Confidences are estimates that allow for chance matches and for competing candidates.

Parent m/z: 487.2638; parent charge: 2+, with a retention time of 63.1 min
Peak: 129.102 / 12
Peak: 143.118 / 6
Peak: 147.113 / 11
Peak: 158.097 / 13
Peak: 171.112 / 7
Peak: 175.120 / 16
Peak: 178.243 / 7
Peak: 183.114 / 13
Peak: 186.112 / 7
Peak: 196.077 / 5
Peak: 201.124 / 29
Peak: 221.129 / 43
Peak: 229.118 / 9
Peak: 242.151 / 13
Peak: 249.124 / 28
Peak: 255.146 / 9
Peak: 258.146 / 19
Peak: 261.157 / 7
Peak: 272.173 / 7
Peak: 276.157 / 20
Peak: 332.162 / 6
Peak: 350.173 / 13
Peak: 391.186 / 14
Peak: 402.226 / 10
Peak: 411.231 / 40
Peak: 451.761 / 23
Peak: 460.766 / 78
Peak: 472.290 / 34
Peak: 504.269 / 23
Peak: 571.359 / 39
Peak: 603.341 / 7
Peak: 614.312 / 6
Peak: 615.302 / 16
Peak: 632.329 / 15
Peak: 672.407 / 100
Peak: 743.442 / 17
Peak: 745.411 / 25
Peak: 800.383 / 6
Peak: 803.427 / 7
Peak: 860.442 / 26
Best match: EVLQLDEK [moderate]; alternatively IGAEVLDEK [very low]
Peak identities, taking the likeliest candidate:
y1-H2O 129.10
y1 147.11
a2 201.12
b2 229.12
y2-H2O 258.15
y2 276.16
y3 391.19
y4 504.27
y5-H2O 614.31
y5-NH3 615.30
y5 632.33
y6 745.41

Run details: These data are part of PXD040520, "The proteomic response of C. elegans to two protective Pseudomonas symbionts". The sample comes from Caenorhabditis elegans. Sample details: material: whole body; genotype: wild type; treatment: Escherichia coli OP50 (control); time: 12 h post L4 (young adult); medium: peptone-free medium plates. Protease for the digest: trypsin. Spectra were acquired by HCD fragmentation; the instrument was Orbitrap Fusion Lumos.